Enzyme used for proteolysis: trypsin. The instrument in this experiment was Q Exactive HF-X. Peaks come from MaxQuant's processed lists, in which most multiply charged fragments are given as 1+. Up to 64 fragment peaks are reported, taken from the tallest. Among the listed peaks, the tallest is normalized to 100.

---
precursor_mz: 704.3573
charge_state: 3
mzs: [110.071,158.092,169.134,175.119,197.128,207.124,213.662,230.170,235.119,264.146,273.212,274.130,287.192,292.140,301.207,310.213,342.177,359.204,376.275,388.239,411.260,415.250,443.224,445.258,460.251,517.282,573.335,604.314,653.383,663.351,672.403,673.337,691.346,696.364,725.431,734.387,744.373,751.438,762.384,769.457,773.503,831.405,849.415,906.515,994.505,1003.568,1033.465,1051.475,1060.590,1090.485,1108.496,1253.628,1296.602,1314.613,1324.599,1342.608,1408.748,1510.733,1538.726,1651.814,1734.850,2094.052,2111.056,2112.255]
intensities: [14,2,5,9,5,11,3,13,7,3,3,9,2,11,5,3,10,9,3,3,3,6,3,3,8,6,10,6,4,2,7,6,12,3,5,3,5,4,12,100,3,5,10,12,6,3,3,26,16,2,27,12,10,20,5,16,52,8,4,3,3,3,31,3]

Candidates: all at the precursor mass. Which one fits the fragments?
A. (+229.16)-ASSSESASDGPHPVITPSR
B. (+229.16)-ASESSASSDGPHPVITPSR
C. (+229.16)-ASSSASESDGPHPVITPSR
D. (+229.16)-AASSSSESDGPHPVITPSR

Candidate B.

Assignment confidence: 0.99
Explained peaks: 110.071 [Imm-H] | 158.092 [y1-NH3] | 169.134 [PV-CO internal] | 175.119 [y1] | 197.128 [PV internal] | 207.124 [PH-CO internal] | 230.170 [cleaved tag] | 235.119 [PH internal] | 273.212 [a1] | 292.140 [GPH internal] | 301.207 [b1] | 310.213 [PVI internal] | 342.177 [y3-NH3] | 359.204 [y3] | 388.239 [b2] | 411.260 [PVIT internal] | 443.224 [y4-NH3] | 460.251 [y4] | 517.282 [b3] | 573.335 [y5] | 604.314 [b4] | 663.351 [a5] | 672.403 [y6] | 673.337 [b5-H2O] | 691.346 [b5] | 734.387 [a6] | 744.373 [b6-H2O] | 762.384 [b6] | 769.457 [y7] | 831.405 [b7-H2O] | 849.415 [b7] | 906.515 [y8] | 1003.568 [y9] | 1033.465 [b9-H2O] | 1051.475 [b9] | 1060.590 [y10] | 1090.485 [b10-H2O] | 1108.496 [b10] | 1314.613 [a12] | 1324.599 [b12-H2O] | 1342.608 [b12] | 1510.733 [a14] | 1538.726 [b14] | 1651.814 [b15] | 1734.850 [b16-H2O] | 2111.056 [p]